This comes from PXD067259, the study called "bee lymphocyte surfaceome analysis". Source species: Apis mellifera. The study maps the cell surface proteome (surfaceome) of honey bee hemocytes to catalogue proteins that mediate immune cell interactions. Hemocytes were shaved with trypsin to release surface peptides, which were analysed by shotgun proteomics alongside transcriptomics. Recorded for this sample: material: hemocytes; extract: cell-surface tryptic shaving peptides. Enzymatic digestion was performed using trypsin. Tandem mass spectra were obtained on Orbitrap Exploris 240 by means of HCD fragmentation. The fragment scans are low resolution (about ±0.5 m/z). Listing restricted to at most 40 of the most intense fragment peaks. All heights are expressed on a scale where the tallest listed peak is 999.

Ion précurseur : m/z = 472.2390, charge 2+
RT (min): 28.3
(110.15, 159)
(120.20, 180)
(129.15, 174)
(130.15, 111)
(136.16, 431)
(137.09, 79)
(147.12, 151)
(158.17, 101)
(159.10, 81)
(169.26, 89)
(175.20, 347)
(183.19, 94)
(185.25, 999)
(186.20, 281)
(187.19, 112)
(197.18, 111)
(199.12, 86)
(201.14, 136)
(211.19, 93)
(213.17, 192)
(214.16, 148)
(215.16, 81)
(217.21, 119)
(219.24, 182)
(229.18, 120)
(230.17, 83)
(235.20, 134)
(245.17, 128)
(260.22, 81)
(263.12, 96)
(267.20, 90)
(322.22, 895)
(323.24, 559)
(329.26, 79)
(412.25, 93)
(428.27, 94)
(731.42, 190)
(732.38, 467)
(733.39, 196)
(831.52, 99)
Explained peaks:
m/z 175.20: y1
m/z 322.22: y2
m/z 731.42: y5
m/z 213.17: b2
m/z 158.17: y1-NH3
m/z 185.25: a2
m/z 120.20: F immonium
m/z 136.16: Y immonium
Call: LVYMDFR - high
Modifications: none; Chemical formula: C44H66N10O11S; Calculated monoisotopic mass: 942.4633 Da; Bonds covered: 3 of 6; Protein: Transmembrane emp24 domain-containing protein 7 (102655603, A0A7M7GR04); Protein positions: 109-115; Species: Apis mellifera; Order not shown by the fragments: L1-V2, Y3-D5